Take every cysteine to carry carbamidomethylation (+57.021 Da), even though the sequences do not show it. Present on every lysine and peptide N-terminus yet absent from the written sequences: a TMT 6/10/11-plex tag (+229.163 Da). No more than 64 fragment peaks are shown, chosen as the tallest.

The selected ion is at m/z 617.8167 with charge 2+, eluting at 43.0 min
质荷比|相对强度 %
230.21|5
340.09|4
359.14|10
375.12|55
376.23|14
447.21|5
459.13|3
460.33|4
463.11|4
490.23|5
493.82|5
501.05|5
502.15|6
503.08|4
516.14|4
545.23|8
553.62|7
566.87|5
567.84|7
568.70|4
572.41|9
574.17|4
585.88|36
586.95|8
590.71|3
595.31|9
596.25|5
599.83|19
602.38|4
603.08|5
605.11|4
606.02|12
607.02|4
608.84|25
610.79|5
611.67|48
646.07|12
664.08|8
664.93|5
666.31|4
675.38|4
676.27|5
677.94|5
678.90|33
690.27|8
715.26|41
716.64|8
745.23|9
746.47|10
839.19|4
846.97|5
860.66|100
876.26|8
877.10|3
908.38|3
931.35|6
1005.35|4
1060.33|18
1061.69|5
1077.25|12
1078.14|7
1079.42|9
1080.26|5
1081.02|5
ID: ETWVDAER [0.98]
Precursor error: -0.3 ppm
Intensity explained: 23%
Precursor neutral mass: 1233.619 Da
Assignments: 359.14 [b1], 375.12 [y3], 376.23 [y3 isotope], 490.23 [y4], 608.84 [precursor-H2O^2], 646.07 [b3], 745.23 [b4], 876.26 [y7], 877.10 [y7 isotope], 931.35 [b6], 1060.33 [b7]

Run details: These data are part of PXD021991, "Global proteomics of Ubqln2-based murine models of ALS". Species listed for the study: Homo sapiens and Mus musculus. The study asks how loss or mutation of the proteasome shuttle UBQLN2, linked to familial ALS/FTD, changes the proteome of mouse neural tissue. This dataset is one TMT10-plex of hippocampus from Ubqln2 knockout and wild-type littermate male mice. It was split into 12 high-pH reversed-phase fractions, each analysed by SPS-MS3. Experimental condition: material: hippocampus; tmt channels: Ubqln2 knockout and wild type littermates mixed; method: TMT10-plex SPS-MS3, Orbitrap Fusion; fraction: 6. Digestion: trypsin. The peptide ions were fragmented by CID. Fragment masses are of low resolution, good to about 0.5 m/z.